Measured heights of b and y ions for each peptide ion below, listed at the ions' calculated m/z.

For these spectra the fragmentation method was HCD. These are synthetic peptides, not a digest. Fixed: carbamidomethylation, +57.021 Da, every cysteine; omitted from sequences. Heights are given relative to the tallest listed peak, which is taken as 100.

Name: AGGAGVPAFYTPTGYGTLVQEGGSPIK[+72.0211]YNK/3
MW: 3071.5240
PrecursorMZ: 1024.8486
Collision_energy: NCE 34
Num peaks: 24
147.113 33 y1
186.087 15 b3
257.124 10 b4
261.156 71 y2
314.146 77 b5
413.214 100 b6
417.740 9 y6++
424.219 62 y3
624.335 87 y4
728.373 17 b9
737.419 9 y5
834.472 92 y6
891.436 22 b10
921.504 23 y7
978.525 40 y8
992.484 16 b11
992.505 16 y18++
1035.547 97 y9
1041.031 9 y19++
1164.589 56 y10
1247.605 17 b14
1292.648 48 y11
1391.717 41 y12
1504.801 9 y13

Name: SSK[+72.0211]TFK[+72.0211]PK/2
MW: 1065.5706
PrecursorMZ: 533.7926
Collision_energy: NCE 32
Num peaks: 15
147.113 13 y1
175.071 28 b2
244.166 98 y2
312.155 1 b5++
375.187 20 b3
444.282 33 y3
446.761 22 y6++
476.235 7 b4
490.277 8 y7++
591.350 40 y4
623.304 1 b5
692.398 100 y5
823.420 1 b6
892.514 26 y6
979.546 4 y7

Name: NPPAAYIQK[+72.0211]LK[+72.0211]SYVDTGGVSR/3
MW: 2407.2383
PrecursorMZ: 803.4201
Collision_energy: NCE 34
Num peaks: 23
175.119 24 y1
212.103 12 b2
262.151 9 y2
309.156 4 b3
361.219 3 y3
380.193 4 b4
418.241 6 y4
451.230 8 b5
475.262 17 y5
528.280 12 b9++
576.310 65 y6
614.293 15 b6
691.337 68 y7
727.377 15 b7
790.405 61 y8
855.436 20 b8
953.469 48 y9
1040.501 100 y10
1055.552 22 b9
1168.636 24 b10
1240.617 50 y11
1353.701 18 y12
1553.817 3 y13

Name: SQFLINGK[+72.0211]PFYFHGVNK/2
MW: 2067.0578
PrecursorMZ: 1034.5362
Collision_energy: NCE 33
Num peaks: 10
216.098 98 b2
261.156 50 y2
363.166 100 b3
417.246 15 y4
476.250 25 b4
554.305 27 y5
701.373 10 y6
1108.557 69 y9
1365.695 13 y11
1479.738 18 y12

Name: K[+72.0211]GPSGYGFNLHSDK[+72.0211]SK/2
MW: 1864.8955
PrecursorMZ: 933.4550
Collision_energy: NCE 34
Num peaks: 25
147.113 14 y1
234.145 27 y2
258.145 42 b2
355.198 20 b3
434.261 35 y3
442.230 7 b4
499.251 10 b5
549.288 18 y4
636.320 70 y5
712.844 14 y12++
756.360 22 y13++
773.379 76 y6
804.886 52 y14++
833.397 34 y15++
886.463 32 y7
1000.506 41 y8
1147.574 19 y9
1204.596 100 y10
1230.590 18 b11
1367.659 28 y11
1424.680 44 y12
1432.649 12 b13
1511.713 26 y13
1608.765 23 y14
1665.787 15 y15

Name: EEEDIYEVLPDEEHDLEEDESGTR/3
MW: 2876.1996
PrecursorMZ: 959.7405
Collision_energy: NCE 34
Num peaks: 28
175.119 7 y1
259.092 19 b2
333.188 6 y3
388.135 3 b3
420.220 15 y4
503.162 17 b4
549.263 24 y5
616.246 5 b5
644.276 11 y11++
664.290 13 y6
708.797 2 y12++
773.319 7 y13++
793.332 17 y7
830.832 8 y14++
879.358 100 y15++
922.375 21 y8
935.901 37 y16++
985.435 5 y17++
1035.459 28 y9
1049.956 5 y18++
1131.488 9 y19++
1150.486 34 y10
1287.545 21 y11
1416.587 12 y12
1545.630 8 y13
1660.657 6 y14
1757.710 41 y15
1870.794 3 y16

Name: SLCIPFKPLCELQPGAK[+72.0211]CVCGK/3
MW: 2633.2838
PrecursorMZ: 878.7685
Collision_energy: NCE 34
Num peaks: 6
147.113 15 y1
201.123 20 b2
204.134 9 y2
364.165 8 y3
958.973 100 y16++
1048.491 10 y9

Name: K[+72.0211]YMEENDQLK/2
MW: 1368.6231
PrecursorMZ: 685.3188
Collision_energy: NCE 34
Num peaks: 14
147.113 13 y1
260.197 8 y2
364.187 36 b2
388.255 11 y3
495.227 22 b3
503.282 8 y4
585.261 1 y9++
617.325 16 y5
624.270 4 b4
746.368 23 y6
753.312 1 b5
875.411 37 y7
1006.451 100 y8
1169.514 42 y9

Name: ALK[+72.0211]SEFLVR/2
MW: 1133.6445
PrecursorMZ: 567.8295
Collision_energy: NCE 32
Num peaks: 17
175.119 21 y1
185.128 23 b2
274.187 8 y2
332.195 1 y5++
375.711 1 y6++
385.245 25 b3
387.271 8 y3
472.277 1 b4
475.769 18 y7++
532.311 7 y8++
534.340 17 y4
601.319 1 b5
663.382 21 y5
750.414 100 y6
861.472 1 b7
950.531 55 y7
1063.615 1 y8